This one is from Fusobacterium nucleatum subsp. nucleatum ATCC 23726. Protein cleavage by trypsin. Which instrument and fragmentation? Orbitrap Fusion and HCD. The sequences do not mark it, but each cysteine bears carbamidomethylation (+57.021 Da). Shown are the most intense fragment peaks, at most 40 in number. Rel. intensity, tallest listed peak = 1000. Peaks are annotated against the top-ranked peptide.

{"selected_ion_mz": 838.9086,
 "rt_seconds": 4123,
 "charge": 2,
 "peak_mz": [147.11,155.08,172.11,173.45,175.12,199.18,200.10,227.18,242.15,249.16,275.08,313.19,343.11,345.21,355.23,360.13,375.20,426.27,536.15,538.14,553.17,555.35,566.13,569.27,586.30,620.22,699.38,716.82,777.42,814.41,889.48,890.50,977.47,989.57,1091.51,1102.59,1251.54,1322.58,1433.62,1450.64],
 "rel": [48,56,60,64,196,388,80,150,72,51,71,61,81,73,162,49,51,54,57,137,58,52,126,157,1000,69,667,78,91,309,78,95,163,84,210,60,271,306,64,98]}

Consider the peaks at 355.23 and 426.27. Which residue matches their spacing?
Gap 71.04: alanine (A), residue mass 71.04.

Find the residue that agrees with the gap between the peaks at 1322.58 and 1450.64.
A gap of 128.06 fits glutamine (Q), residue mass 128.06.

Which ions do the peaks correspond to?
175.12 (y1 +R) | 375.20 (y3 +AE) | 699.38 (y6 +IPN) | 814.41 (y7 +D) | 977.47 (y8 +Y) | 1251.54 (y10 +CN) | 1322.58 (y11 +A) | 1450.64 (y12 +Q) | 227.18 (b2 +LI) | 355.23 (b3 +Q) | 426.27 (b4 +A) | 1091.51 (b9) | 1433.62 (y12-NH3) | 716.82 (y12-H2O²⁺) | 199.18 (a2) | 172.11 (internal QA-CO) | 200.10 (internal QA) | 242.15 (internal IQ) | 275.08 (internal CN) | 313.19 (internal IQA) | 360.13 (internal QAC) | 553.17 (internal CNYD)

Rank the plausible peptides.
LIQACNYDIPNAER (99%)